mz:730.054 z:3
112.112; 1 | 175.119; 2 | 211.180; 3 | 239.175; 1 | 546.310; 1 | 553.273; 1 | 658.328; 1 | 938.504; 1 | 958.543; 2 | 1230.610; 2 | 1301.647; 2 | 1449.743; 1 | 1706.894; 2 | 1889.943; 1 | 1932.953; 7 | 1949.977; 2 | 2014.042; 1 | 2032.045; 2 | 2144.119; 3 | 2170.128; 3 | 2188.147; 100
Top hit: (+26.02)-VLNETRAQYEALVETNRR
Posterior probability: 0.35
Lower-ranked matches: none found
Neutral mass: 2187.140 Da
Fragment matches: precursor at 2188.147, y(16)-NH3 at 1932.953, a(2) at 211.180, y(1) at 175.119, y(14) at 1706.894, b(10) at 1230.610, b(11) at 1301.647, y(8) at 958.543, y(16) at 1949.977, b(2) at 239.175, y(4) at 546.310, b(17) at 2014.042, y(5)-NH3 at 658.328, b(8) at 938.504, y(12) at 1449.743

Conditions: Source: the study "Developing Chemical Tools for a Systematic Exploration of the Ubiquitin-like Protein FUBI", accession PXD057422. The sample originates from Homo sapiens. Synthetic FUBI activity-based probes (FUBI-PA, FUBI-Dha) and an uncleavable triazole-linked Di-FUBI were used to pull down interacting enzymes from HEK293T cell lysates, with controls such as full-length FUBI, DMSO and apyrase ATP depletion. Sample details: strain: HEK293T; material: cell lysate pulldown; extract: neutravidin affinity pulldown. The digest was prepared with trypsin. Spectra were acquired on Orbitrap Exploris 480. The software merged each recognised isotope cluster into one peak at charge 1.